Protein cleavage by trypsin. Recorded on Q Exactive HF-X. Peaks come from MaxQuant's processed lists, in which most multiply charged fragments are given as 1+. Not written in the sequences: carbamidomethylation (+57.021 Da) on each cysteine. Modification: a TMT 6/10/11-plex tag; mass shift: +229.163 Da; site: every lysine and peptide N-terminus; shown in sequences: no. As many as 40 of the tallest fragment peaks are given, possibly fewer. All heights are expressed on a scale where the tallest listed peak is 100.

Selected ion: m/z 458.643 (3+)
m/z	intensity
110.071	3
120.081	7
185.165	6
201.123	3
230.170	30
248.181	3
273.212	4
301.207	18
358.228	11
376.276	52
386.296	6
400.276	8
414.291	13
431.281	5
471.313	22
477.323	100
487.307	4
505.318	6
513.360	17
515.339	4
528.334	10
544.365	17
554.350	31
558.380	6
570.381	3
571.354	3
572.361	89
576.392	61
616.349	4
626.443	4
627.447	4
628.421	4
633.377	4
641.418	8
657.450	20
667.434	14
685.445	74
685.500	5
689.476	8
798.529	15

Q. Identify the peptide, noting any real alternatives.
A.
  AIGTLIVTK, 99%

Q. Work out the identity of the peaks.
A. 201.123 (int(VT)) | 230.170 (cleaved tag) | 273.212 (a1) | 301.207 (b1) | 376.276 (y1) | 386.296 (a2) | 414.291 (b2) | 471.313 (b3) | 477.323 (y2) | 544.365 (a4) | 554.350 (b4-H2O) | 558.380 (y3-H2O) | 572.361 (b4) | 576.392 (y3) | 657.450 (a5) | 667.434 (b5-H2O) | 685.445 (b5) | 689.476 (y4) | 798.529 (b6)

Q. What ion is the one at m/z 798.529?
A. m/z 798.529 is labelled b6, which refers to the first 6 residues (AIGTLI), charge 1+.

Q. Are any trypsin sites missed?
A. Zero.